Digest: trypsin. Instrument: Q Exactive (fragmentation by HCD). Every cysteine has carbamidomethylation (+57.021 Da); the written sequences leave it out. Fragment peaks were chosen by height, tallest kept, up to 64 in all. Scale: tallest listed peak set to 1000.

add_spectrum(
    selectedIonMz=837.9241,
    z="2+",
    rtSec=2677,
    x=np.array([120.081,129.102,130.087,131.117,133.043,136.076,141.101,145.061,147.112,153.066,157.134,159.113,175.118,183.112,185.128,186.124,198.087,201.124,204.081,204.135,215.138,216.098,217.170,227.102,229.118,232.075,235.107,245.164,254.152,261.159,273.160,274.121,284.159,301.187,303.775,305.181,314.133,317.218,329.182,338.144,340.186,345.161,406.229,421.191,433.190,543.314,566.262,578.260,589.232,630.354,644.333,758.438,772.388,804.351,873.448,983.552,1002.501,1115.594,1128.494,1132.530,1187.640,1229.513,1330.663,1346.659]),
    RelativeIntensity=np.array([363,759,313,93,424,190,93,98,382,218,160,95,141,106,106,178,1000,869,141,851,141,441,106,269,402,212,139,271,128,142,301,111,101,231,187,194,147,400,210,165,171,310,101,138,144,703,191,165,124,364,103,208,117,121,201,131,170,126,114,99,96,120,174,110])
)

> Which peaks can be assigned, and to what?
  147.112 y1
  204.135 y2
  317.218 y3
  543.314 y5
  758.438 y7
  1002.501 y9
  1115.594 y10
  1346.659 y12
  145.061 b2
  216.098 b3
  329.182 b4
  1132.530 b11
  129.102 y1-H2O
  130.087 y1-NH3
  186.124 y2-H2O
  198.087 b3-H2O
  301.187 a4
  314.133 internal SPE
  340.186 internal PEI
  345.161 internal ALC
  133.043 C(cam) immonium

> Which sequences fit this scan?
GSALCALEDKSPEIGK
Est. probability: 0.99

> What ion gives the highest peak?
That peak, m/z 198.087, is b3-H2O: the first 3 residues (GSA), charge 1+ after loss of water.

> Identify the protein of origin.
Elongation factor Tu (mEFTu1, A1Z9E3), residues 242 to 257.